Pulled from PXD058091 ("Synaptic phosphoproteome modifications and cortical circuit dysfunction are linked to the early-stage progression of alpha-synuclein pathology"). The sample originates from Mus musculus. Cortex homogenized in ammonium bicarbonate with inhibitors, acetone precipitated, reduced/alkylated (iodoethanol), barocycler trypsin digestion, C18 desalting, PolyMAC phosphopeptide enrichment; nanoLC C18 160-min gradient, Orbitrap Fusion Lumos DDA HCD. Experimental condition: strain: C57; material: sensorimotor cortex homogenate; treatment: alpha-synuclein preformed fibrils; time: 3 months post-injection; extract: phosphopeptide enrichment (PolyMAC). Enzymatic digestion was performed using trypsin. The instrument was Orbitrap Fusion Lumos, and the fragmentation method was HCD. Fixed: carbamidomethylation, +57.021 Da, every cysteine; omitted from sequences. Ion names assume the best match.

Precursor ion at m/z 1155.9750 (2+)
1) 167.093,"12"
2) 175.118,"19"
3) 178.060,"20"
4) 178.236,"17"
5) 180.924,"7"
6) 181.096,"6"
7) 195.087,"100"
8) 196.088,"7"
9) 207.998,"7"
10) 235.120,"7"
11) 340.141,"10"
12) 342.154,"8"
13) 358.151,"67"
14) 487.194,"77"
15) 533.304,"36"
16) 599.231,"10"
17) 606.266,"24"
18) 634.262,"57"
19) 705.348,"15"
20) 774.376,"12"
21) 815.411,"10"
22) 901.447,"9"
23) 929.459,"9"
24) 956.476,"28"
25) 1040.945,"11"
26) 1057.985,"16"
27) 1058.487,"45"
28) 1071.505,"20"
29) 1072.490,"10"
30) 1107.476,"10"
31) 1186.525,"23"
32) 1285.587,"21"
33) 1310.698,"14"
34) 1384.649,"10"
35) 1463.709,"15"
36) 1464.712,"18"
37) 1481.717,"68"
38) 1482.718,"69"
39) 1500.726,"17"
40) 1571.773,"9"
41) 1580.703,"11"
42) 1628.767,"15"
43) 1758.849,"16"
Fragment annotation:
175.118,y1 +R
533.304,y4 +TKE
705.348,y6 +GD
195.087,b2 +GH
358.151,b3 +Y
487.194,b4 +E
634.262,b5 +F
929.459,b8 +PVV
774.376,y7-H3PO4
340.141,b3-H2O
167.093,a2
606.266,a5
Peptide: GHYEFPVVDDLS[+79.9663]S[+79.9663]GDTKER, probability 0.99
PTMs: phosphorylation on S12 and phosphorylation on S13 | Molecular formula: C93H141N25O40P2 | Theoretical neutral mass: 2309.9243 Da | Matched intensity: 44% | Order not fixed by the main ion series: G1-H2, P6-V8, D9-S13, G14-D15, T16-E18